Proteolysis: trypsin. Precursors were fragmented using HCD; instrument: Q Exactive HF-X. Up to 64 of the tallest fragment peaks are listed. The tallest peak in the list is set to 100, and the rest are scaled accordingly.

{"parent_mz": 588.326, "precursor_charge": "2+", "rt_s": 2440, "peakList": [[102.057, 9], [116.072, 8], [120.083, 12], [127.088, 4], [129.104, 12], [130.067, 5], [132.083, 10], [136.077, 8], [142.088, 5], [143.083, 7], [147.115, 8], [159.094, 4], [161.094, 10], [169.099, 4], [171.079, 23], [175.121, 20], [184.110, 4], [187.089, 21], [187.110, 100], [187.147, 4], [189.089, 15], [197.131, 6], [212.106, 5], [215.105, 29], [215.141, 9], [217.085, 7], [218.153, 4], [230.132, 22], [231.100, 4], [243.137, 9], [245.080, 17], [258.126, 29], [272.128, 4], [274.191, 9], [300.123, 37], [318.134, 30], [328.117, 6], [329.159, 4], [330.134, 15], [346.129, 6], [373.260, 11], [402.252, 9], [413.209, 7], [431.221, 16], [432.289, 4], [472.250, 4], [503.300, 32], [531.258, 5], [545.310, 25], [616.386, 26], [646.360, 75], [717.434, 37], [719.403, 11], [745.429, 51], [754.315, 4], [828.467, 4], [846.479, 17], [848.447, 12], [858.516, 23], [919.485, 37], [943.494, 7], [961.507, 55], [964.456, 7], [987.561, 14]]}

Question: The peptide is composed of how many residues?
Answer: 11 residues in total.

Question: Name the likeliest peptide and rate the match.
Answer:
1. STELVTGDVVR: confident, 99%

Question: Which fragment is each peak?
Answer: imm. E 102.057, a2 161.094, b2-H2O 171.079, y1 175.121, b2 189.089, int(GDV) 272.128, y2 274.191, b3-H2O 300.123, b3 318.134, y3 373.260, b4-H2O 413.209, b4 431.221, y5 545.310, y6 646.360, y7 745.429, y8 858.516, y9 987.561
Probably co-isolated: AWAEATDTIAK (2+, m/z 588.81): y1 147.115, y2 218.153, b2 258.126, y4 432.289, y7 719.403, y8 848.447, y9 919.485